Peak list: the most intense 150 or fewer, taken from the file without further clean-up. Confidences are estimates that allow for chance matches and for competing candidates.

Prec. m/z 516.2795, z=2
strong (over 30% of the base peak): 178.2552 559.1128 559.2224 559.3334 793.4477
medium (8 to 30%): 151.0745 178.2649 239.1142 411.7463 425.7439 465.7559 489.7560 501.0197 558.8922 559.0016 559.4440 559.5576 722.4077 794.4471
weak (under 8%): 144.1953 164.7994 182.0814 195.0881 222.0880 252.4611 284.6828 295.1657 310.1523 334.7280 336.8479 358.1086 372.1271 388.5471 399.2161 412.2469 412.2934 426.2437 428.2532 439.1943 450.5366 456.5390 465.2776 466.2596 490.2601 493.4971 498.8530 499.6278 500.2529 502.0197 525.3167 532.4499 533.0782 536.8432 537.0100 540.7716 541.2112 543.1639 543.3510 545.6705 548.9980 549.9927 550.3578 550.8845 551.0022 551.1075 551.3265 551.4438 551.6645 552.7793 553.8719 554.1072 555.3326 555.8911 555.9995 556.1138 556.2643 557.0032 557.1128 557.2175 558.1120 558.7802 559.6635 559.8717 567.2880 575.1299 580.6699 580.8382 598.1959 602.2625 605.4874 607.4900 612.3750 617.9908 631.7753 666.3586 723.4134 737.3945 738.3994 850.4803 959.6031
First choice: THAEKVALY
Est. probability: 0.99
Mods: none
Theoretical neutral mass: 1030.5447 Da
Mass error: -0.3 ppm
Observed mass: 1030.544 Da
Fragment ions: 793.4477 = y7, 425.7439 = b8(2+), 239.1142 = b2, 794.4471 = y7+i, 465.7559 = y8(2+), 722.4077 = y6, 737.3945 = b7, 850.4803 = b8, 295.1657 = y2, 426.2437 = b8(2+)+i, 439.1943 = b4, 666.3586 = b6, 723.4134 = y6+i, 738.3994 = b7+i, 310.1523 = b3, 182.0814 = y1, 466.2596 = y8(2+)+i, 412.2934 = int(KVAL), 428.2532 = int(AEKV), 567.2880 = b5

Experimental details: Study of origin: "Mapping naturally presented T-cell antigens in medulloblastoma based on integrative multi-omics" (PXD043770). Organism: Homo sapiens. Recorded for this sample: material: brain tumor tissue; clinical group: medulloblastoma; extract: HLA class I immunoprecipitation (W6/32). Measurement was carried out with no protease digestion. MS instrument: Orbitrap Fusion Lumos | fragmentation: CID.